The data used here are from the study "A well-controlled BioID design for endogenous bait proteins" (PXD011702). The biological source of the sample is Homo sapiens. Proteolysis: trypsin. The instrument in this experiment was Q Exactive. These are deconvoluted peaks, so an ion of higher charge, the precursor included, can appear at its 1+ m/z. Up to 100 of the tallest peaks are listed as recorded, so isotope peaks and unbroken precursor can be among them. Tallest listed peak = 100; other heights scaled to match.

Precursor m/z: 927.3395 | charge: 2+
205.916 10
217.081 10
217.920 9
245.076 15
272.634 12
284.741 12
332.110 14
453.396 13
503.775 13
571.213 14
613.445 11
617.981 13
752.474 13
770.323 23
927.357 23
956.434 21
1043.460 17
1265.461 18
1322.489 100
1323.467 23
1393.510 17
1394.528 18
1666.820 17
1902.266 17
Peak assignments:
770.323 y6
956.434 y8
1043.460 y9
1265.461 y10
1322.489 y11
1393.510 y12
217.081 b2
332.110 b3
245.076 int. ED
What it could be:
* SEDEAGC[+119.0041]SSVDEESYK, good
Modifications: cysteinylation on C7
Monoisotopic mass: 1852.6615 Da
Mass error: +1.6 ppm
Backbone bonds with an ion: 8 of 15
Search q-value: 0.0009
Source protein: Arginine/serine-rich coiled-coil protein 2 (RSRC2, Q7L4I2)
Residues: 376-391
Observed mass: 1852.664 Da
Stretches of unproven order: S1-E2, S9-V10, D11-K16